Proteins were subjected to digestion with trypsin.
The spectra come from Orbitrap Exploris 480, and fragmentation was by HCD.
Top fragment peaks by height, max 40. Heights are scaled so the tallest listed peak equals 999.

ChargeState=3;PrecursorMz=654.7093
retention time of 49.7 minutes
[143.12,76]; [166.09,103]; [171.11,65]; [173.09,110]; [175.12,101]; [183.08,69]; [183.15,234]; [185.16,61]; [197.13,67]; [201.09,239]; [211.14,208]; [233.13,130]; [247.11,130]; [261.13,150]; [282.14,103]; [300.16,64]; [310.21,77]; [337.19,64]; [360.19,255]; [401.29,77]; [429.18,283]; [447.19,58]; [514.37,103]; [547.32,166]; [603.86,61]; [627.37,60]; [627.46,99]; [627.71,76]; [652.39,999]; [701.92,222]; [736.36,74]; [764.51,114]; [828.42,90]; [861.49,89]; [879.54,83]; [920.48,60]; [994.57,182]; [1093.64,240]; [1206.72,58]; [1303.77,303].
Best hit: EAVM[+15.9949]IVPIVDDHLILIR (0.99)
Modified residues: oxidation on M4
Matched intensity: 88%
Backbone bonds with an ion: 14 of 16
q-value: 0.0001
Marked peaks: 175.12 [y1] | 401.29 [y3] | 514.37 [y4] | 627.46 [y5] | 764.51 [y6] | 879.54 [y7] | 994.57 [y8] | 1093.64 [y9] | 547.32 [y9²⁺] | 1206.72 [y10] | 603.86 [y10²⁺] | 1303.77 [y11] | 652.39 [y11²⁺] | 701.92 [y12²⁺] | 201.09 [b2] | 300.16 [b3] | 447.19 [b4] | 183.08 [b2-H2O] | 282.14 [b3-H2O] | 429.18 [b4-H2O] | 173.09 [a2] | 143.12 [internal AV-CO] | 171.11 [internal AV] | 183.15 [internal PI-CO] | 197.13 [internal VP] | 211.14 [internal PI] | 233.13 [internal M[+15.9949]I-CO] | 247.11 [internal VM[+15.9949]] | 261.13 [internal M[+15.9949]I] | 310.21 [internal IVP] | 360.19 [internal VM[+15.9949]I]